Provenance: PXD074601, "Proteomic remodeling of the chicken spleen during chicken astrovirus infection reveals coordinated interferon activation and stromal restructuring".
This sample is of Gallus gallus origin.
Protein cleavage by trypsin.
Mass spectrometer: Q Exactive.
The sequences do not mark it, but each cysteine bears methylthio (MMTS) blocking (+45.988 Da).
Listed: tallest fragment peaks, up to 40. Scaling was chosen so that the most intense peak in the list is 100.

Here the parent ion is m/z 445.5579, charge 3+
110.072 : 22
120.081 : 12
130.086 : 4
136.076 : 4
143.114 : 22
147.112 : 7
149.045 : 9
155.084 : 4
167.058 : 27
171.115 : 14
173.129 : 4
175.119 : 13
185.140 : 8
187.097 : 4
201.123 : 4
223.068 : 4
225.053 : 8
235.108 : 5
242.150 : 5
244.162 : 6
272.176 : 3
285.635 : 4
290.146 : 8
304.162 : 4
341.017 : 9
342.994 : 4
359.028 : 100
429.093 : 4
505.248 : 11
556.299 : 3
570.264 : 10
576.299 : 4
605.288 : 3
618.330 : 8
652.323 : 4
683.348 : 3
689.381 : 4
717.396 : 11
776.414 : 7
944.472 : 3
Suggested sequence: HGPVNFLHEER 99%
Theoretical neutral mass: 1333.6527 Da; Precursor mass error: -0.6 ppm; Matched intensity: 21%; Bond coverage: 5 of 10; Species: Gallus gallus; Residues the ladder does not order: H1-N5, H8-E9
Fragment annotation: H immonium = 110.072, F immonium = 120.081, y1 = 175.119, y4(2+) = 285.635, y2 = 304.162, b5 = 505.248, y4 = 570.264, b6 = 652.323, y5 = 683.348